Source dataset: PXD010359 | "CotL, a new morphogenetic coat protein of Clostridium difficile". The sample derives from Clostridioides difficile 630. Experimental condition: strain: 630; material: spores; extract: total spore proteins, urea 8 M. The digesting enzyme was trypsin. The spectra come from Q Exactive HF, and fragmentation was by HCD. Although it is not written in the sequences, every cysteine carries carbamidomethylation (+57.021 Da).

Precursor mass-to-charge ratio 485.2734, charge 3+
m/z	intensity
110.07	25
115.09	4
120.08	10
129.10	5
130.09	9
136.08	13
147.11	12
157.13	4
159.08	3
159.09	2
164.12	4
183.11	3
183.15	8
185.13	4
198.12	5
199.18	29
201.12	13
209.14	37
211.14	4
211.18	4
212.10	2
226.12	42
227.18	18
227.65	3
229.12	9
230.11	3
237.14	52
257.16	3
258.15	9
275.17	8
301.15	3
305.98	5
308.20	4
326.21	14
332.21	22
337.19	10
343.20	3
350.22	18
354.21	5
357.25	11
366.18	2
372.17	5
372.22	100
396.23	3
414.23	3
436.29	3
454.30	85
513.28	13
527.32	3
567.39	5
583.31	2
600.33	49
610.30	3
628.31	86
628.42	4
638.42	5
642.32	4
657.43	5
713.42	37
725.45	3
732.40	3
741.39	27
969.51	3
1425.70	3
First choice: HVLYDILDLPQK (0.99)
Mods: none
Monoisotopic mass: 1452.7977 Da
Bond coverage: 10 of 11
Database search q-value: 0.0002
Protein: Glycogen synthase (glgA, Q18A79)
Species: Clostridioides difficile
Observed mass: 1452.798 Da
Fragment matches:
y3 372.22
b5 628.31
b2 237.14
y5 600.33
int(PQ) 226.12
y6 713.42
a2 209.14
b6 741.39
imm H 110.07
b3-H2O 332.21
b3 350.22
b4 513.28
int(DI-CO) 201.12
imm Y 136.08
y1 147.11
int(DI) 229.12
y2-NH3 258.15
y1-NH3 130.09
y2 275.17
int(LP-CO) 183.15
y1-H2O 129.10
y3-H2O 354.21
int(PQ-CO) 198.12
int(LP) 211.14
b8 969.51
b5-H2O 610.30
y2-H2O 257.16
y5-NH3 583.31
Looks chimeric with: LLIATGASSAIPPIK [z=3] - b2 227.18, y3 357.25, y4 454.30, y5 567.39, y6 638.42